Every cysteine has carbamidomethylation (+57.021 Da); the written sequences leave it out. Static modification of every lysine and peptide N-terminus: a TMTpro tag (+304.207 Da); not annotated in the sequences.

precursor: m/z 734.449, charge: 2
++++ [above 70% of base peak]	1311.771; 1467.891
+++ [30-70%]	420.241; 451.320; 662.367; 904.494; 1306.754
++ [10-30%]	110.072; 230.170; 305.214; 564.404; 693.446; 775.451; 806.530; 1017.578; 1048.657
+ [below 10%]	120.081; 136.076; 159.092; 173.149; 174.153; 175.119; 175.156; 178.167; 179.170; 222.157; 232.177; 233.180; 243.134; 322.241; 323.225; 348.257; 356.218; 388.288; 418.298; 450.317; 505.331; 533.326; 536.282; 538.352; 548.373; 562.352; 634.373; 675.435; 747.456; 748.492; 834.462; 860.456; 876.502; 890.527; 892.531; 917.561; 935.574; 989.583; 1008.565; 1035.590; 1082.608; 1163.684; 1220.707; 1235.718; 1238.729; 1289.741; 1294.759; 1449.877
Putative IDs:
1) DLELEIK (very strong)
PTMs: only the fixed ones
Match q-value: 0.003
Taxon: Python bivittatus
Fragment assignments: 451.320 -> y1; 564.404 -> y2; 693.446 -> y3; 806.530 -> y4; 935.574 -> y5; 1048.657 -> y6; 420.241 -> b1; 533.326 -> b2; 662.367 -> b3; 775.451 -> b4; 904.494 -> b5; 1017.578 -> b6; 675.435 -> y3-H2O; 917.561 -> y5-H2O; 505.331 -> a2; 634.373 -> a3; 747.456 -> a4; 876.502 -> a5; 989.583 -> a6; 1467.891 -> prec; 243.134 -> internal LE; 356.218 -> internal LEL; 305.214 -> intact tag

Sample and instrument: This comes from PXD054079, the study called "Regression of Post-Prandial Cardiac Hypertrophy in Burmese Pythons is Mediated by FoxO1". In terms of species, the sample is from Python bivittatus. Sample details: material: heart ventricle tissue; mixed: pooled feeding timepoints (TMT multiplex). Proteins were subjected to digestion with trypsin. Spectra were acquired on Q Exactive HF-X. Peaks come from MaxQuant's processed lists, in which most multiply charged fragments are given as 1+.